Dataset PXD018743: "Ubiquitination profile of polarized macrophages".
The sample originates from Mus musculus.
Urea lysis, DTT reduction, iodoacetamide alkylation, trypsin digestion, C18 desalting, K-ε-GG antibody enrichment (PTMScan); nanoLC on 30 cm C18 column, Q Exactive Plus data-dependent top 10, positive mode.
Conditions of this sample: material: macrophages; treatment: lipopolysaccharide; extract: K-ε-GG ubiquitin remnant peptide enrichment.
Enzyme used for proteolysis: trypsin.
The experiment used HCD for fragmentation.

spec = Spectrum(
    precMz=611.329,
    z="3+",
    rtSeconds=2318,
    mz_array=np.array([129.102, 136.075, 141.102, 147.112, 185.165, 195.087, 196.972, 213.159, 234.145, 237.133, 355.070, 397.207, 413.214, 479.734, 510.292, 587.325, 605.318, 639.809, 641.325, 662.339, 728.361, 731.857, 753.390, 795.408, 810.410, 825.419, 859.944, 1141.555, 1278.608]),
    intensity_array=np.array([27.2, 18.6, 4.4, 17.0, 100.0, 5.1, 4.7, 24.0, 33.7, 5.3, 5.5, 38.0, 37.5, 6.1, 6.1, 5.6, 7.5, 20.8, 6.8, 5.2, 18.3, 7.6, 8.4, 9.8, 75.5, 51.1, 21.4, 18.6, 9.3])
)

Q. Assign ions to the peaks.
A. [(147.112, "y1"), (234.145, "y2"), (397.207, "y3"), (510.292, "y4"), (641.325, "y5"), (728.361, "y6"), (825.419, "y7"), (413.214, "y7(2+)"), (1141.555, "y11"), (1278.608, "y12"), (639.809, "y12(2+)"), (810.410, "y14(2+)"), (859.944, "y15(2+)"), (213.159, "b2"), (129.102, "y1-18"), (587.325, "b11-18(2+)"), (185.165, "a2"), (605.318, "parent-18(3+)"), (195.087, "internal HG"), (237.133, "internal VH"), (136.075, "imm(Y)")]

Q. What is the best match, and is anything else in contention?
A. LVK(+114.04)VHGGTTPSMIYSK
Conf.: very high